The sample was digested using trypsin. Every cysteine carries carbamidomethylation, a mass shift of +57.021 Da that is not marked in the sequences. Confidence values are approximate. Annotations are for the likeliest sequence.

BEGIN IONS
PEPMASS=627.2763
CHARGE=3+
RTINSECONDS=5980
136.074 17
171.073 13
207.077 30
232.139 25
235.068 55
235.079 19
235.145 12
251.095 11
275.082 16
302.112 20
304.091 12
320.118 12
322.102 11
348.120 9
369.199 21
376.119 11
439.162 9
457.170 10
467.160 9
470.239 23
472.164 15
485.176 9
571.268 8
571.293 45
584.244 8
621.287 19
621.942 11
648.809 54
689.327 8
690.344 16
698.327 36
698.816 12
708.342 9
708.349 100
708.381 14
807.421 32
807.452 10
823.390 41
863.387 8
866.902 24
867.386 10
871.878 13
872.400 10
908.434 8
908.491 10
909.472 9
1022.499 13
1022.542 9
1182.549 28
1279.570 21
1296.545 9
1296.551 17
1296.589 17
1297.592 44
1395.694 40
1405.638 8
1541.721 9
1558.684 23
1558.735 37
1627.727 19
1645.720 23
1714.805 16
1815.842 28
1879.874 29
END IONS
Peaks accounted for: 136.074: imm Y, 207.077: a2, 232.139: y2, 235.079: b2, 275.082: int(NC), 304.091: b3-H2O, 322.102: b3, 369.199: y3, 467.160: b4-H2O, 470.239: y4, 485.176: b4, 571.293: y5, 584.244: b5, 648.809: y11^2, 689.327: y12-H2O^2, 690.344: y6-H2O, 698.327: y12^2, 708.349: y6, 807.421: y7, 823.390: y14^2, 866.902: y15^2, 1022.499: y9, 1182.549: y10, 1279.570: y11-NH3, 1296.589: y11, 1541.721: y13-NH3, 1558.735: y13, 1627.727: y14-H2O, 1645.720: y14, 1714.805: y15-H2O
Proposed peptide: M(+15.99)SSYVNCNTVHTTHGR (0.99)
PTMs: oxidation on M1 | Monoisotopic mass: 1878.8101 Da | Intensity explained: 58% | Neutral mass: 1878.807 Da | Order not fixed by the main ion series: N8-T9, G15-R16